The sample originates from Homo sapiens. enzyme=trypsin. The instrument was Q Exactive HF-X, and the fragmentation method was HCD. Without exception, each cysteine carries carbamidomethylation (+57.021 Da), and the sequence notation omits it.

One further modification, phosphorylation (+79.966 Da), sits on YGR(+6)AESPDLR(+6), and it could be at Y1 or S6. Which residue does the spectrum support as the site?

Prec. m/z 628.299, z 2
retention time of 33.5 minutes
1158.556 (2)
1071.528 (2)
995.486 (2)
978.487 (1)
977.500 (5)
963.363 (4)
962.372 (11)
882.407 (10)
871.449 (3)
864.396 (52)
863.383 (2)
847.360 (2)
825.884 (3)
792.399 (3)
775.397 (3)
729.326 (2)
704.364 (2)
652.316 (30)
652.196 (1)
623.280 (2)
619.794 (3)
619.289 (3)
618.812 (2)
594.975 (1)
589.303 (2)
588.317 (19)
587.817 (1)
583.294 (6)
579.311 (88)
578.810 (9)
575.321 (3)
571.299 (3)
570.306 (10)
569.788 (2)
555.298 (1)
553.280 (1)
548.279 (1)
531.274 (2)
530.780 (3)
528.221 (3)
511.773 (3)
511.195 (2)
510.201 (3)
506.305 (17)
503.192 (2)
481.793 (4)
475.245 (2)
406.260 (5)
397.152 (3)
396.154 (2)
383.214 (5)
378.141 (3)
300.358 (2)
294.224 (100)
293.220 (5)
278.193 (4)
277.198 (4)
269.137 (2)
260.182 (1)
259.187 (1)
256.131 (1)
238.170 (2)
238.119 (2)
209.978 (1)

site: S6 | peptide: YGR(+6)AES(ph)PDLR(+6). S6, not Y1, is consistent with b3+ at 383.214 and b5+ at 583.294.

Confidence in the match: confident
Identified fragments: 277.20 -> y2-NH3+ | 294.22 -> y2+ | 383.21 -> b3+ | 506.31 -> y4+ | 555.30 -> a5+ | 575.32 -> y5-H3PO4+ | 579.31 -> parent-H3PO4++ | 583.29 -> b5+ | 619.29 -> parent-H2O++ | 619.79 -> parent-H2O++ isotope | 652.32 -> b6-H3PO4+ | 704.36 -> y6-H3PO4+ | 864.40 -> b8-H3PO4+ | 962.37 -> b8+